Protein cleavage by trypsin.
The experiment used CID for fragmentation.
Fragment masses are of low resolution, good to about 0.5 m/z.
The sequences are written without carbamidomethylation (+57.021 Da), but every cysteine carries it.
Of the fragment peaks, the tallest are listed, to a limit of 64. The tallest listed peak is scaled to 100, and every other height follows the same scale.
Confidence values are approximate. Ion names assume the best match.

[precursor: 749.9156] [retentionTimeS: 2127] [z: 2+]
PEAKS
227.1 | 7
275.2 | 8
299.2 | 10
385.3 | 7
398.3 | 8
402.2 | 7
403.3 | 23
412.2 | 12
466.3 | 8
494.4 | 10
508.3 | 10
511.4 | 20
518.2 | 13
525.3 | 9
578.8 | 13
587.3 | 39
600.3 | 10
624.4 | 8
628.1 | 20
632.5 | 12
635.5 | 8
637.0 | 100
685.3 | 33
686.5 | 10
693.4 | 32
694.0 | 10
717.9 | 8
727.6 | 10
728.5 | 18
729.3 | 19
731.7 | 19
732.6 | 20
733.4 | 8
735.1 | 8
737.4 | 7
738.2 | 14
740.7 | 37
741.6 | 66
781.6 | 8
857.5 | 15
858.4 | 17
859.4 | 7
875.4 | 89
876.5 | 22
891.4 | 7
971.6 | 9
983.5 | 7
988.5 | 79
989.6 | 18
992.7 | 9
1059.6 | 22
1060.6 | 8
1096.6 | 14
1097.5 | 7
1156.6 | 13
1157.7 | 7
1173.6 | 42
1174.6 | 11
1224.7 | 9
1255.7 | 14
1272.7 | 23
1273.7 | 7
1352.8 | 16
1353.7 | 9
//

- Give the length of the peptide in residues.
  It contains 13 residues.

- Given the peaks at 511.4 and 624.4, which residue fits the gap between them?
  That is a gap of 113.0, so it matches leucine or isoleucine (L/I) (residue mass 113.1).

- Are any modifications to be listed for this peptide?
  No modification to report.

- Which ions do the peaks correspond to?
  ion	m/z
y2+ +QK	275.2
y3+ +K	403.3
y4+ +D	518.2
y5+ +N	632.5
y7+ +EN	875.4
y8+ +I	988.5
y9+ +A	1059.6
y10+ +N	1173.6
y10++	587.3
y11+ +V	1272.7
y11++	637.0
y12++ +L	693.4
b2+ +IL	227.1
b5+ +VNA	511.4
b6+ +I	624.4
b10+	1096.6
b11+ +K	1224.7
b12+ +Q	1352.8
y3-H2O+	385.3
y6-NH3+	729.3
y7-NH3+	858.4
y10-NH3+	1156.6
b5-NH3+	494.4
a4+	412.2
parent-H2O++	740.7
y7-NH3+ isotope	859.4
y7+ isotope	876.5
y8+ isotope	989.6
y9+ isotope	1060.6
b10+ isotope	1097.5
y10-NH3+ isotope	1157.7
y10+ isotope	1174.6
y11+ isotope	1273.7
b12+ isotope	1353.7

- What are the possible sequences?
  #1 ILVNAIENNDKQK (confidence 99%)

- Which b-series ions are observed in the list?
  b2, b5, b6, b10, b11 and b12.

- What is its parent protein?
  Membrane-associated protein TcaA (tcaA, A6QJJ7), residues 82 to 94.

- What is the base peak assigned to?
  m/z 637.0 represents y11++, namely the last 11 residues (VNAIENNDKQK), charge 2+.